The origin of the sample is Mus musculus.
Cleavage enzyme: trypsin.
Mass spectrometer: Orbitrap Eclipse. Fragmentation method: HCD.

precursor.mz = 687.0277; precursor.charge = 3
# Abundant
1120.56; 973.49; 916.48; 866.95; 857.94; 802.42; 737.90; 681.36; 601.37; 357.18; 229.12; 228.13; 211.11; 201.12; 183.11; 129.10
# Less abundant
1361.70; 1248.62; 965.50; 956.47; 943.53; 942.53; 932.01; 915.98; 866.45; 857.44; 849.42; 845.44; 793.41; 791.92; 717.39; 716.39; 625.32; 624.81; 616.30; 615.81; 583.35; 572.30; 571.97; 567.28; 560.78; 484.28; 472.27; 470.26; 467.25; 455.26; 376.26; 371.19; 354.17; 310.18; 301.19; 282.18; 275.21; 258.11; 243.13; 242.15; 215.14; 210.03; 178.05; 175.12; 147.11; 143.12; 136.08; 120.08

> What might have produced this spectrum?
EVVQEILQFQEDPQTKK
Estimated probability: 0.99

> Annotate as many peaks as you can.
147.11 [y1] | 275.21 [y2] | 376.26 [y3] | 601.37 [y5] | 301.19 [y5^2] | 716.39 [y6] | 845.44 [y7] | 973.49 [y8] | 1120.56 [y9] | 560.78 [y9^2] | 1248.62 [y10] | 624.81 [y10^2] | 1361.70 [y11] | 681.36 [y11^2] | 737.90 [y12^2] | 802.42 [y13^2] | 866.45 [y14^2] | 915.98 [y15^2] | 229.12 [b2] | 129.10 [y1-18] | 956.47 [y8-17] | 615.81 [y10-18^2] | 616.30 [y10-17^2] | 793.41 [y13-18^2] | 857.44 [y14-18^2] | 857.94 [y14-17^2] | 211.11 [b2-18] | 310.18 [b3-18] | 567.28 [b5-18] | 201.12 [a2] | 215.14 [internal EI-28] | 228.13 [internal VQ] | 242.15 [internal LQ] | 243.13 [internal EI] | 258.11 [internal QE] | 357.18 [internal VQE] | 371.19 [internal QEI] | 455.26 [internal PQTK] | 470.26 [internal VQEI] | 484.28 [internal QEIL] | 120.08 [Imm-F] | 866.95 [y14^2 isotope] | 916.48 [y15^2 isotope]

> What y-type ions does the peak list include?
y1, y2, y3, y5, y6, y7, y8, y9, y10, y11, y12, y13, y14 and y15.

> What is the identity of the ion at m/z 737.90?
What appears at m/z 737.90 is y12^2, namely the last 12 residues (ILQFQEDPQTKK), charge 2+.

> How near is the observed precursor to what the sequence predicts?
Computed m/z 687.0284, giving -1.0 ppm error.